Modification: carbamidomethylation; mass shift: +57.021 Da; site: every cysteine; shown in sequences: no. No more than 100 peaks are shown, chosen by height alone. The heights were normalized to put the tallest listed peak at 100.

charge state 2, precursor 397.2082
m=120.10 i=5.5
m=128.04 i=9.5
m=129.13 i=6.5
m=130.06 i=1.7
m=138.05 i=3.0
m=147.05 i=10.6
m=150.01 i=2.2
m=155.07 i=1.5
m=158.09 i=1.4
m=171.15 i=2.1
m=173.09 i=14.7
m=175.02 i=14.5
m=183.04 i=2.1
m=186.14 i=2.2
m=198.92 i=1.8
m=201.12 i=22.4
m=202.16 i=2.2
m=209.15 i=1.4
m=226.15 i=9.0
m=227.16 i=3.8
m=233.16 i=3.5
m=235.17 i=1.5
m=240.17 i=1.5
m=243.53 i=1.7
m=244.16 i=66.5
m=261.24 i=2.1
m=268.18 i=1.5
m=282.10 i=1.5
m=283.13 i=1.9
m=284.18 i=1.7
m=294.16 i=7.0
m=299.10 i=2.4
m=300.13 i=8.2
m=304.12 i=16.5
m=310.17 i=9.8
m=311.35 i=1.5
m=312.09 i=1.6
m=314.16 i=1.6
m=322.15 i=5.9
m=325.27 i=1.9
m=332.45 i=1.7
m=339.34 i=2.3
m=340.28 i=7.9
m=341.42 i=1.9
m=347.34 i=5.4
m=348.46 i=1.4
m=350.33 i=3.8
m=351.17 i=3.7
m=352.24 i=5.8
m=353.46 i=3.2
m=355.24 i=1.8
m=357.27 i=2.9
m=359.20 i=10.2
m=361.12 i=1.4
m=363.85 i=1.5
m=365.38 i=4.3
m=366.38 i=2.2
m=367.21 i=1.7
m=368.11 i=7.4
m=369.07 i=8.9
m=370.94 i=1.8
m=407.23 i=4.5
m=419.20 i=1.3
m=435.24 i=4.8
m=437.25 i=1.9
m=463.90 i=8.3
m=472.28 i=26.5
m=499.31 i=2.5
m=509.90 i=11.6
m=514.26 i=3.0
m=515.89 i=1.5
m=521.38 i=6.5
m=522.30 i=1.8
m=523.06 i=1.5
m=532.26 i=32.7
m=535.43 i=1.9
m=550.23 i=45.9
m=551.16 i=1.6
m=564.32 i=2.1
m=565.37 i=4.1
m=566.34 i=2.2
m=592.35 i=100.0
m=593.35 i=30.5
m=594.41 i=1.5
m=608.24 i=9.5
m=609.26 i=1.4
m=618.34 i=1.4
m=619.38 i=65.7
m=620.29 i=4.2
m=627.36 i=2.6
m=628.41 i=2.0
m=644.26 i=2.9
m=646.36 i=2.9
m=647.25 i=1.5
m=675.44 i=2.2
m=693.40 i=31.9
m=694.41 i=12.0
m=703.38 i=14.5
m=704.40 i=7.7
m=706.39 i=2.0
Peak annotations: 244.16 y2, 359.20 y3, 472.28 y4, 619.38 y5, 310.17 y5^2+, 706.39 y6, 175.02 b2, 322.15 b3, 435.24 b4, 550.23 b5, 226.15 y2-18, 304.12 b3-18, 532.26 b5-18, 294.16 a3, 407.23 a4, 147.05 a2 or y1, 120.10 imm F, 551.16 b5 13C, 620.29 y5 13C
Putative IDs:
* SSFIDPK [99%]
Stretches of unproven order: P6-K7

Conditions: Enzyme used for proteolysis: trypsin. MS/MS on LTQ Orbitrap Velos, fragmentation by CID. Fragment masses are of low resolution, good to about 0.5 m/z.